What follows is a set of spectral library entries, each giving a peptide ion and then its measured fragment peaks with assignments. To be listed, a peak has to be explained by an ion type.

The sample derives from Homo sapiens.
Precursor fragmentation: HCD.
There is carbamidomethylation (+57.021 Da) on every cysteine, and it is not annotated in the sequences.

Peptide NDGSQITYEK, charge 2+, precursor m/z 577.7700
129.103[100.0] <y1-H2O>, 130.086[17.5] <y1-NH3>, 136.076[7.3] <imm Y>, 147.113[42.2] <y1>,
202.083[15.6] <a2>, 230.077[41.0] <b2>, 258.145[9.5] <y2-H2O>, 270.075[10.7] <b3-NH3>,
276.156[14.7] <y2>, 287.097[10.8] <b3>, 439.218[17.7] <y3>, 540.270[57.5] <y4>,
653.350[50.4] <y5>, 781.406[15.7] <y6>, 868.438[17.4] <y7>, 925.462[58.3] <y8>
Confidence in the match: very strong, 99%

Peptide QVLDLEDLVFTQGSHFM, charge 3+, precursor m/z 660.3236
101.072[9.6] <a1>, 102.056[6.6] <imm E>, 110.072[24.7] <imm H>, 120.081[100.0] <imm F>,
200.140[17.9] <a2>, 201.124[15.4] <LD-CO internal>, 221.129[13.3] <FT-CO internal>, 225.099[7.3] <SH internal>,
228.135[13.2] <b2>, 229.119[18.4] <LD internal>, 245.077[7.5] <ED internal>, 249.124[10.6] <FT internal>,
282.120[15.8] <GSH internal>, 285.135[9.9] <HF internal>, 297.127[7.9] <y2>, 324.192[6.5] <b3-NH3>,
341.219[9.8] <b3>, 358.161[15.7] <DLE internal>, 429.189[9.0] <GSHF internal>, 434.186[25.9] <y3>,
438.236[7.6] <b4-H2O>, 439.218[16.6] <b4-NH3>, 456.246[14.4] <b4>, 473.189[9.2] <DLED internal>,
521.218[7.3] <y4>, 552.303[9.6] <b5-NH3>, 569.330[13.0] <b5>, 578.240[34.1] <y5>,
681.347[7.0] <b6-NH3>, 688.288[11.3] <y6-H2O>, 689.272[24.0] <y6-NH3>, 698.373[11.2] <b6>,
706.299[14.0] <y6>, 795.390[30.3] <b7-H2O>, 807.346[40.8] <y7>, 813.400[61.6] <b7>,
908.476[14.9] <b8-H2O>, 926.484[21.3] <b8>, 936.403[12.8] <y8-H2O>, 954.416[54.3] <y8>,
1053.481[8.7] <y9>
Confidence in the match: very strong, 99%